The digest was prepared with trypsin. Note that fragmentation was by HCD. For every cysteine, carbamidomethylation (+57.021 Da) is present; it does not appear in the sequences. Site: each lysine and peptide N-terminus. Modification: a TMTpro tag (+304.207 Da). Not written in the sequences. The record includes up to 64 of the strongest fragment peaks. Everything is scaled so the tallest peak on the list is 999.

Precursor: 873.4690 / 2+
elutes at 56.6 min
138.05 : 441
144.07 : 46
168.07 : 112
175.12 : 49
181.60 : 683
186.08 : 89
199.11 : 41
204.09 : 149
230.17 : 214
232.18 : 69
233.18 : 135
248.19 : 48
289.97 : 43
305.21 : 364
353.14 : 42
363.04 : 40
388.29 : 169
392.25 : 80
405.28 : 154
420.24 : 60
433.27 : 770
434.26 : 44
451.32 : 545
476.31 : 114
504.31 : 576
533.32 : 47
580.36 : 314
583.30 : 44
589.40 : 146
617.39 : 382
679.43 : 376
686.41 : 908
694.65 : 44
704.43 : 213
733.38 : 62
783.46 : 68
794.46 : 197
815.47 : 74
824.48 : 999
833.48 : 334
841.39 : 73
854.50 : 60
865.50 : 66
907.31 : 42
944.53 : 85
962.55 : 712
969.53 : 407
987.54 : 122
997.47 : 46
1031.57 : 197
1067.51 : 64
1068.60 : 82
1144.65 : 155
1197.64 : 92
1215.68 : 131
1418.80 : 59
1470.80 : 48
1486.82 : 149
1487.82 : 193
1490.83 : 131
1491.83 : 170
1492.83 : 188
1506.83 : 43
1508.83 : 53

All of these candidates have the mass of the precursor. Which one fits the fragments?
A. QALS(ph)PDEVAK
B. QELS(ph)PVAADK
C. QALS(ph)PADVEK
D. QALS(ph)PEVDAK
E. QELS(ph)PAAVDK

C
For the b and y ions, the match counts are 6 for A, 2 for B, 10 for C, 6 for D and 2 for E.

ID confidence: 99%
Labelled peaks:
305.21: intact tag
405.28: a1
433.27: b1
451.32: y1
476.31: a2
504.31: b2
580.36: y2
589.40: a3
617.39: b3
679.43: y3
686.41: b4-H3PO4
783.46: b5-H3PO4
794.46: y4
824.48: precursor-H3PO4++
854.50: b6-H3PO4
865.50: y5
944.53: y6-H2O
962.55: y6
969.53: b7-H3PO4
1031.57: y7-H3PO4
1067.51: b7
1068.60: b8-H3PO4
1144.65: y8-H3PO4
1197.64: b9-H3PO4
1215.68: y9-H3PO4